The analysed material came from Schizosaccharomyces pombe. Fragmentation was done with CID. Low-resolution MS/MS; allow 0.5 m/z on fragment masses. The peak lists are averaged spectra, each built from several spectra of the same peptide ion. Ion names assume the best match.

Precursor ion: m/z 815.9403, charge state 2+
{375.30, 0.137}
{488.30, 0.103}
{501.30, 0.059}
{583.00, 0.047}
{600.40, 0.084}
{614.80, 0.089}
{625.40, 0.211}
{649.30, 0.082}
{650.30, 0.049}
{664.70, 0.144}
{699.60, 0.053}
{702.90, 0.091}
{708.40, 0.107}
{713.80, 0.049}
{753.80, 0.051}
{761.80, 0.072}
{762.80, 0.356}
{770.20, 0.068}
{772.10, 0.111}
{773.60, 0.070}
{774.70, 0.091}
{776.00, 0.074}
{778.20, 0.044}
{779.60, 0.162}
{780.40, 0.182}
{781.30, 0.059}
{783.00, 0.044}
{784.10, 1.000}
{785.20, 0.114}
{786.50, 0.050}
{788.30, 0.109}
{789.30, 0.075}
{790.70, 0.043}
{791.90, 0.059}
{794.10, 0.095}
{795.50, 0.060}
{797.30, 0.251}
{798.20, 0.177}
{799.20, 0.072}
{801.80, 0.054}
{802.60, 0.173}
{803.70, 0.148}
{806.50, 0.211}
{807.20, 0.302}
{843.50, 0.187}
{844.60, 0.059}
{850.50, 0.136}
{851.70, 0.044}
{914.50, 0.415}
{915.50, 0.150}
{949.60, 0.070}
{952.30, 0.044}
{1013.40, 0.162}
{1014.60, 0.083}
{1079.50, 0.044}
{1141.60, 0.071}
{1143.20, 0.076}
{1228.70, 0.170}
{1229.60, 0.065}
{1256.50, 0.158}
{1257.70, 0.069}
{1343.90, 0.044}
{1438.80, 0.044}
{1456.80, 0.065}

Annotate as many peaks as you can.
* 375.30 = y_3
* 488.30 = y_4
* 625.40 = y_5
* 843.50 = y_7
* 914.50 = y_8
* 1013.40 = y_9
* 1141.60 = y_10
* 1228.70 = y_11
* 614.80 = y_11 2+
* 664.70 = y_12 2+
* 713.80 = y_13 2+
* 788.30 = b_8
* 1256.50 = b_12
* 1456.80 = b_14
* 600.40 = b_6-H2O
* 1438.80 = b_14-H2O
* 807.20 = precursor-H2O 2+
* 844.60 = y_7 iso1
* 915.50 = y_8 iso1
* 1014.60 = y_9 iso1
* 1229.60 = y_11 iso1
* 1257.70 = b_12 iso1

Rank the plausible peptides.
GFVVSQVAAM(ox)HLSIR
Confidence in the match: confident
Next best: none close

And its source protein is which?
Very-long-chain 3-oxoacyl-CoA reductase (SPAC4G9.15, Q10245), residues 311 to 325.

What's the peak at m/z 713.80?
The ion observed at m/z 713.80 is y_13 2+. It represents the last 13 residues (VVSQVAAMHLSIR), charge 2+.

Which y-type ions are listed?
y3, y4, y5, y7, y8, y9, y10, y11, y12 and y13.

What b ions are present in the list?
b8, b12 and b14.